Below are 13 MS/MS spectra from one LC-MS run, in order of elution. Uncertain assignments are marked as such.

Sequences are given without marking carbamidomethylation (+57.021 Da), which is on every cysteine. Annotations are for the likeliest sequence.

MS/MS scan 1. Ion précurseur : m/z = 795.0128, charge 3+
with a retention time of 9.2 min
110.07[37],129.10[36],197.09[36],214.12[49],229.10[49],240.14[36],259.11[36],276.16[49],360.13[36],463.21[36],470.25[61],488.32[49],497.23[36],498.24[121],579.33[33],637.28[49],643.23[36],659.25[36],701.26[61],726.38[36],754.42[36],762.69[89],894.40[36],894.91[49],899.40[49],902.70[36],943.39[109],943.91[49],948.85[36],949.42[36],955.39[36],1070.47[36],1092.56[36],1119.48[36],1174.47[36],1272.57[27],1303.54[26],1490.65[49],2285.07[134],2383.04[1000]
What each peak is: 276.16 y2+, 754.42 y6+, 943.39 y15++, 214.12 b2+, 498.24 b4+, 701.26 b11++, 129.10 y1-H2O+, 894.40 y15-H3PO4++, 197.09 b2-NH3+, 1174.47 b10-H3PO4+, 1303.54 b11-H3PO4+, 470.25 a4+, 110.07 imm H
Ranking: {"VNFHPHDS[+79.9663]EEELDHEVIEK": "high"}
Elemental formula: C100H148N27O39P | Theoretical neutral mass: 2382.0165 Da | Explained intensity: 24% | Cleavages seen: 5 of 18 | Order taken from the database: V1-N2, F3-H4, P5-E11, L12-D13, H14-I17, E18-K19

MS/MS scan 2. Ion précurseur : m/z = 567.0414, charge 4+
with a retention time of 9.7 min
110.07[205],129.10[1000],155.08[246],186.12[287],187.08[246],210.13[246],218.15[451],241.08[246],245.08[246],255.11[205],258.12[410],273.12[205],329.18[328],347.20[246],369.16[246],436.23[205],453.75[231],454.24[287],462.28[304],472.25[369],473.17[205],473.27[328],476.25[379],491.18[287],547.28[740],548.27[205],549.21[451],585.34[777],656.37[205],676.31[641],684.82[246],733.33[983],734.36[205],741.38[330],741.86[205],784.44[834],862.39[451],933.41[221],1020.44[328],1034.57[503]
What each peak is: 547.28 y5+, 676.31 y6+, 733.33 y7+, 862.39 y8+, 933.41 y9+, 1020.44 y10+, 684.82 y13++, 472.25 b5+, 585.34 b6+, 656.37 b7+, 784.44 b8+, 129.10 y1-H2O+, 329.18 y3-H2O+, 454.24 b5-H2O+, 186.12 internal GK, 273.12 internal ANS
Ranking: {"AKANSLAQLGKYSAEGEAEEAK": "very high"}
Elemental formula: C96H157N27O36 | Theoretical neutral mass: 2264.1285 Da | Explained intensity: 54% | Cleavages seen: 11 of 21 | Order taken from the database: A1-S5, G10-Y12, A18-K22

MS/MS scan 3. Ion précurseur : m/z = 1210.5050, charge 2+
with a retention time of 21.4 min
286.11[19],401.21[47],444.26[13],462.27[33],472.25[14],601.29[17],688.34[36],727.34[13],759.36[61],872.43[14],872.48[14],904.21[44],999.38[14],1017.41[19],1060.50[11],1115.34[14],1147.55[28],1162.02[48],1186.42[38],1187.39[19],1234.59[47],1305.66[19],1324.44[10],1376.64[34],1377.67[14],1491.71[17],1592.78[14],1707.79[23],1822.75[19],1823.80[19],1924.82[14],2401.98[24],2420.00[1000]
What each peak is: 401.21 y3+, 472.25 y4+, 601.29 y5+, 688.34 y6+, 759.36 y7+, 872.43 y8+, 1147.55 y11+, 1234.59 y12+, 1376.64 y14+, 1491.71 y15+, 1707.79 y17+, 1186.42 b11+, 286.11 b3-H3PO4+, 1017.41 b10-H3PO4+, 2420.00 p+
Ranking: {"TDS[+79.9663]LTDDTDAASSSTLASEAPER": "very low", "T[+79.9663]DSLTDDTDAASSSTLASEAPER": "very low", "TDSLT[+79.9663]DDTDAASSSTLASEAPER": "very low", "TDSLTDDT[+79.9663]DAASSSTLASEAPER": "very low"}

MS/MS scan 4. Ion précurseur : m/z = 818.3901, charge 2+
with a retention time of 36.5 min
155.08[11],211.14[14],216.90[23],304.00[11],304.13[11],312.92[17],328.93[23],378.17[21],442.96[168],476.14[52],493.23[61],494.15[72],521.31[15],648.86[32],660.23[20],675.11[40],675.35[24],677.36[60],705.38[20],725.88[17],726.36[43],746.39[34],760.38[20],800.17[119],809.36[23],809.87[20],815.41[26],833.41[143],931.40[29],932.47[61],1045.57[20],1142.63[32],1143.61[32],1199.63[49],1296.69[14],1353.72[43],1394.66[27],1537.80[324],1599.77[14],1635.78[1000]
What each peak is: 660.23 y6+, 931.40 y9+, 1394.66 y14+, 493.23 b6+, 705.38 b8+, 675.35 y7-H3PO4+, 746.39 y8-H3PO4+, 833.41 y9-H3PO4+, 932.47 y10-H3PO4+, 1142.63 y12-H3PO4+, 1199.63 y13-H3PO4+, 1296.69 y14-H3PO4+, 648.86 y14-H3PO4++, 1353.72 y15-H3PO4+, 677.36 y15-H3PO4++, 725.88 y16-H3PO4++, 378.17 b5-H2O+, 1045.57 b12-H3PO4+, 809.87 p-NH3++
Ranking: {"SPGPGPLVSALS[+79.9663]GSSSR": "moderate", "SPGPGPLVSALSGSSS[+79.9663]R": "very low", "SPGPGPLVSALSGSS[+79.9663]SR": "very low", "SPGPGPLVSALSGS[+79.9663]SSR": "very low"}

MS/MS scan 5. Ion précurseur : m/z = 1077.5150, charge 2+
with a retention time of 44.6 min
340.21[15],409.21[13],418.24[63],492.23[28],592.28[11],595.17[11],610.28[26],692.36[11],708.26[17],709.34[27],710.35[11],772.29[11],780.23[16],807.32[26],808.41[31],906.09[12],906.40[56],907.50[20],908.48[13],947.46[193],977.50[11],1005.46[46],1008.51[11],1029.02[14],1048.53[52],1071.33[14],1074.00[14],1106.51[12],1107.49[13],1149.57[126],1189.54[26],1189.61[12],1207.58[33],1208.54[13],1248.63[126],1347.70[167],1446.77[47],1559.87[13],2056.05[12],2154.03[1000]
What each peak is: 492.23 y4+, 947.46 y9+, 1048.53 y10+, 1149.57 y11+, 1248.63 y12+, 1347.70 y13+, 1446.77 y14+, 1559.87 y15+, 595.17 b5+, 708.26 b6+, 807.32 b7+, 906.40 b8+, 1005.46 b9+, 1106.51 b10+, 1207.58 b11+, 610.28 b6-H3PO4+, 709.34 b7-H3PO4+, 808.41 b8-H3PO4+, 907.50 b9-H3PO4+, 1189.54 b11-H2O+, 2154.03 p+
Ranking: {"SNS[+79.9663]PELVVVTTPGTTVSEEK": "moderate", "S[+79.9663]NSPELVVVTTPGTTVSEEK": "very low"}

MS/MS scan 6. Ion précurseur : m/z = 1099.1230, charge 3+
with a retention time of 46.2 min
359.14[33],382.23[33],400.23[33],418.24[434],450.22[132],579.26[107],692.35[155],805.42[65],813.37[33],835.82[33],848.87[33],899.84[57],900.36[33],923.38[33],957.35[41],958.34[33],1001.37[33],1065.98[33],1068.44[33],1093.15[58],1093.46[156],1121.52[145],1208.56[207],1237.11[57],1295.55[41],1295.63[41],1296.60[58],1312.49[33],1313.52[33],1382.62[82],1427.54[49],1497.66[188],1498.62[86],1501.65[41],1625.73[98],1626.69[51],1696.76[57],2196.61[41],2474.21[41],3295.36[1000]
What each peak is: 450.22 y4+, 579.26 y5+, 692.35 y6+, 805.42 y7+, 1121.52 y10+, 1208.56 y11+, 1382.62 y13+, 1497.66 y14+, 1625.73 y16+, 813.37 y16++, 1696.76 y17+, 848.87 y17++, 1065.98 y21++, 1312.49 b11+, 1427.54 b12+, 835.82 b15++, 899.84 b17++, 957.35 b18++, 1093.46 p-NH3+++, 3295.36 p+
Ranking: {"SM[+15.9949]QSTKY[+79.9663]DGAFDTAAGADSSSSNDILESTDK": "low", "S[+79.9663]M[+15.9949]QSTKYDGAFDTAAGADSSSSNDILESTDK": "very low", "SM[+15.9949]QS[+79.9663]TKYDGAFDTAAGADSSSSNDILESTDK": "very low", "SM[+15.9949]QST[+79.9663]KYDGAFDTAAGADSSSSNDILESTDK": "very low"}

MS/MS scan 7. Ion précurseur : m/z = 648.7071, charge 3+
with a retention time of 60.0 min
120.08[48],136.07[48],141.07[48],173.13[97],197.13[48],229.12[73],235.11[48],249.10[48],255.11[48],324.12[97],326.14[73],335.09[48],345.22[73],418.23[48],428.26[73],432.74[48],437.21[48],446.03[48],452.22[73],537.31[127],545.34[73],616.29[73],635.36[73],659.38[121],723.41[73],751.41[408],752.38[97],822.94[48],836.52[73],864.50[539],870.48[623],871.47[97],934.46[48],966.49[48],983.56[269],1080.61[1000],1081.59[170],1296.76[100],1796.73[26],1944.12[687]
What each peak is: 345.22 y3+, 545.34 y5+, 659.38 y6+, 870.48 y9+, 983.56 y10+, 1080.61 y11+, 751.41 b7+, 864.50 b8+, 432.74 b8++, 723.41 a7+, 326.14 internal GGPN, 437.21 internal DAHI
Ranking: {"VSLKDAHIPLGGPNSIIGR": "high"}
Elemental formula: C86H146N26O25 | Theoretical neutral mass: 1943.0952 Da | Explained intensity: 57% | Cleavages seen: 7 of 18 | Order taken from the database: V1-H7, G11-P13, S15-I16, I17-R19

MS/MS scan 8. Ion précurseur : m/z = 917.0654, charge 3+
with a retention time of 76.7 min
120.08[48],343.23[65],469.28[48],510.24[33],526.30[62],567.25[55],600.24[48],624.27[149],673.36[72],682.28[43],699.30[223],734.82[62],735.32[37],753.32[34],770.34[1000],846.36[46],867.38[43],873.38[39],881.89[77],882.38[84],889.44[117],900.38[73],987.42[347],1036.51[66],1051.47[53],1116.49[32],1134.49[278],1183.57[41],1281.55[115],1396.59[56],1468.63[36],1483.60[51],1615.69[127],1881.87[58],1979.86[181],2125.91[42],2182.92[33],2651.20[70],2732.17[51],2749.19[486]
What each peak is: 343.23 y3+, 510.24 y4+, 567.25 y5+, 624.27 y6+, 900.38 y8+, 987.42 y9+, 1134.49 y10+, 1281.55 y11+, 1396.59 y12+, 1483.60 y13+, 1979.86 y18+, 600.24 b6+, 699.30 b7+, 770.34 b8+, 867.38 b9+, 1051.47 b11+, 1468.63 b15+, 734.82 b15++, 1615.69 b16+, 881.89 b17++, 2125.91 b20+, 2182.92 b21+, 469.28 y5-H3PO4+, 526.30 y6-H3PO4+, 673.36 y7-H3PO4+, 882.38 y8-H2O+, 889.44 y9-H3PO4+, 1036.51 y10-H3PO4+, 1116.49 y10-H2O+, 1183.57 y11-H3PO4+, 1881.87 y18-H3PO4+, 682.28 b7-NH3+, 753.32 b8-NH3+, 873.38 b17-NH3++, 2749.19 p+, 120.08 imm F
Ranking: {"NSSSSHVAPPSTNSDFFSEFGGS[+79.9663]PVK": "very high"}
Elemental formula: C116H170N31O45P | Theoretical neutral mass: 2748.1705 Da | Explained intensity: 96% | Cleavages seen: 15 of 25 | Order taken from the database: N1-H6, P10-S11, T12-N13, E19-F20, P24-K26

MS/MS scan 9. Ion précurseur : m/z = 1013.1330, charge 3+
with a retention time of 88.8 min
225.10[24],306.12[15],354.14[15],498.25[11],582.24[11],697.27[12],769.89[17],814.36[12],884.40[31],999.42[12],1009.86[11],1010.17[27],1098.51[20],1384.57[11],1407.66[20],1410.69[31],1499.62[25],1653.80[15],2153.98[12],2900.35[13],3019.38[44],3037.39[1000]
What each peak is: 498.25 y4+, 884.40 y7+, 999.42 y8+, 1098.51 y9+, 1410.69 y12+, 769.89 y13++, 1653.80 y14+, 2900.35 y25+, 225.10 b2+, 354.14 b3+, 582.24 b5+, 697.27 b6+, 1384.57 b12+, 1499.62 b13+, 814.36 b14++, 2153.98 b19+, 3037.39 p+
Ranking: {"HSEIDDSKVEEDDKPSKVDEEQTYSK": "high"}
Elemental formula: C126H197N33O54 | Theoretical neutral mass: 3036.3684 Da | Explained intensity: 92% | Cleavages seen: 12 of 25 | Order taken from the database: I4-D5, S7-D12, P15-K17, E20-Q22, T23-K26

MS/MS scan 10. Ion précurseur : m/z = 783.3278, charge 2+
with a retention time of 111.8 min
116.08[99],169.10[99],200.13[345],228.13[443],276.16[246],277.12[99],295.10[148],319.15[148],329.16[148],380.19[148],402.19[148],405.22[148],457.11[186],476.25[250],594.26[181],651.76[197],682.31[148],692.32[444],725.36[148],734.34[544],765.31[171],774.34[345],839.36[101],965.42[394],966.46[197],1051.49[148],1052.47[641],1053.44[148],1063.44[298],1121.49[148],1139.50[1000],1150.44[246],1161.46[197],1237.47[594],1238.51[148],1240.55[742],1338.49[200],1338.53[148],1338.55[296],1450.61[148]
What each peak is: 476.25 y4+, 692.32 y6+, 1150.44 y10+, 1237.47 y11+, 1338.53 y12+, 228.13 b2+, 1161.46 b11+, 965.42 y9-H3PO4+, 1052.47 y10-H3PO4+, 1139.50 y11-H3PO4+, 1240.55 y12-H3PO4+, 734.34 p-H3PO4++
Ranking: {"NLTSSGS[+79.9663]FSEAETR": "high"}
Elemental formula: C60H97N18O29P | Theoretical neutral mass: 1564.6406 Da | Explained intensity: 53% | Cleavages seen: 6 of 13 | Order taken from the database: N1-L2, S5-F8, S9-E10, E12-R14

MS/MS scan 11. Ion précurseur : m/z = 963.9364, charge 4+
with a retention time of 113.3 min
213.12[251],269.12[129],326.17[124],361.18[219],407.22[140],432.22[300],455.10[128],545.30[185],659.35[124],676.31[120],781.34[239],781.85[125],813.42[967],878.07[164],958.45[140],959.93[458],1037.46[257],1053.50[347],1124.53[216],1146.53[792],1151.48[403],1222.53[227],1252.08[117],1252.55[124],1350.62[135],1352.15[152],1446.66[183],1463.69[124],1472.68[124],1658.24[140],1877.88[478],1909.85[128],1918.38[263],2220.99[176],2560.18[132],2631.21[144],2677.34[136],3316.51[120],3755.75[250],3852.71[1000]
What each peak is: 361.18 y3+, 432.22 y4+, 545.30 y5+, 659.35 y6+, 813.42 y8+, 407.22 y8++, 1037.46 y10+, 1151.48 y11+, 1222.53 y12+, 781.34 y16++, 1463.69 b14+, 2220.99 b21+, 1146.53 b22++, 1252.08 b24++, 2560.18 b25+, 2631.21 b26+, 958.45 b29+++, 1053.50 y11-H3PO4+, 1124.53 y12-H3PO4+, 1350.62 y27-NH3++, 1446.66 y30-H3PO4++, 3852.71 p+, 269.12 internal PNG
Ranking: {"VTSTHHEATGDDVITRPDSSNAPNGAANGS[+79.9663]PGNLAADR": "high"}
Elemental formula: C152H243N52O64P | Theoretical neutral mass: 3851.7096 Da | Explained intensity: 67% | Cleavages seen: 14 of 37 | Order taken from the database: V1-I14, T15-N21, P23-N24, P31-G32, A36-R38

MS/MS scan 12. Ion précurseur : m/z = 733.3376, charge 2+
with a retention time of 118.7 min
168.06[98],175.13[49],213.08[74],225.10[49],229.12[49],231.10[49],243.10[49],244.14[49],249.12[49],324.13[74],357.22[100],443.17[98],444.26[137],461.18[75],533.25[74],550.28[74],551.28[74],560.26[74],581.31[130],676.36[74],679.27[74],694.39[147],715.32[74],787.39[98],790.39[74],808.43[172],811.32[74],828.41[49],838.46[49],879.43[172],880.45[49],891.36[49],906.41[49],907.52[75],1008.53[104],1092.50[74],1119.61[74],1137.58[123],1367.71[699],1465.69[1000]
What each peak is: 906.41 y7+, 461.18 b4+, 560.26 b5+, 787.39 b7+, 244.14 y2-H3PO4+, 357.22 y3-H3PO4+, 444.26 y4-H3PO4+, 581.31 y5-H3PO4+, 694.39 y6-H3PO4+, 808.43 y7-H3PO4+, 907.52 y8-H3PO4+, 1137.58 y10-H3PO4+, 443.17 b4-H2O+
Ranking: {"TEETVNLHSLS[+79.9663]R": "high", "TEETVNLHS[+79.9663]LSR": "very low"}
Elemental formula: C57H97N18O25P | Theoretical neutral mass: 1464.6610 Da | Explained intensity: 28% | Cleavages seen: 3 of 11 | Order taken from the database: T1-T4, N6-L7, H8-R12

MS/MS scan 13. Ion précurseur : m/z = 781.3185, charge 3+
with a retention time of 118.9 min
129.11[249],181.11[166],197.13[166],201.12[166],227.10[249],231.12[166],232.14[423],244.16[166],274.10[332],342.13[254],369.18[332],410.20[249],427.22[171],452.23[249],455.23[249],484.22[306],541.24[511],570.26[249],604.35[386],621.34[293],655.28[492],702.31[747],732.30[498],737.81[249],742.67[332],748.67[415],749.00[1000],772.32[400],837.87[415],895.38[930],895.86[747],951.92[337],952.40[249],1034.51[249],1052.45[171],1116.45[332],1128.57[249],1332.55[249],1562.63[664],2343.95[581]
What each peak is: 232.14 y2+, 484.22 y4+, 541.24 y5+, 655.28 y6+, 1116.45 y10+, 1332.55 y12+, 737.81 y14++, 837.87 y16++, 895.38 y17++, 951.92 y18++, 1052.45 y10-CH4SO+, 772.32 y15-H2O++, 342.13 b4-H3PO4+, 455.23 b5-H3PO4+, 570.26 b6-H3PO4+, 748.67 p-H3PO4+++, 749.00 p-H3PO4+++ M+1
Ranking: {"S[+79.9663]GSQLDLSAATDGM[+15.9949]QENGHDGR": "moderate", "SGS[+79.9663]QLDLSAATDGM[+15.9949]QENGHDGR": "very low"}

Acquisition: Protein cleavage by trypsin. Measured on TripleTOF 5600.